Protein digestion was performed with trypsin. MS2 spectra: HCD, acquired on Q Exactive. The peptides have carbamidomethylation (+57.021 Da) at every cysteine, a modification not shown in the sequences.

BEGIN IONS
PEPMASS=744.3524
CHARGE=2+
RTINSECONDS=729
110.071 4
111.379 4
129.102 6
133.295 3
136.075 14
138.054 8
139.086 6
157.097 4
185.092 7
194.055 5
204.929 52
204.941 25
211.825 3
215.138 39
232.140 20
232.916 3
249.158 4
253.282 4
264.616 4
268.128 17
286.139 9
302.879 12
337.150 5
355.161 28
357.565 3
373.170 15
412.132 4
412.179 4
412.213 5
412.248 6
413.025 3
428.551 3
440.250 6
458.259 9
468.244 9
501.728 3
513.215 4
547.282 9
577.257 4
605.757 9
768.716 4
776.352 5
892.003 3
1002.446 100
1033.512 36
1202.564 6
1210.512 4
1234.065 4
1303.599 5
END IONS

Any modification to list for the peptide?
No, none to report.

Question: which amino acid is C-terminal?
Residue: arginine (R).

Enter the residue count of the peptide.
Its length is 14 residues.

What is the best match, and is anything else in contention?
PSTSIPENDTVDGR
Confidence: 0.99

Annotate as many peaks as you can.
157.097 is a2, 185.092 is b2, 232.140 is y2, 268.128 is b3-H2O, 286.139 is b3, 355.161 is b4-H2O, 373.170 is b4, 468.244 is b5-H2O, 501.728 is y9 2+, 547.282 is y5, 776.352 is y7, 1002.446 is y9, 1202.564 is y11, 1303.599 is y12

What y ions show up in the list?
y2, y5, y7, y9, y11 and y12.

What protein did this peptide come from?
TFG protein (Tfg, Q9Z1A1), residues 131 to 144.

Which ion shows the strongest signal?
m/z 1002.446 is identified as y9, representing the last 9 residues (PENDTVDGR), charge 1+.

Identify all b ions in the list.
b2, b3 and b4.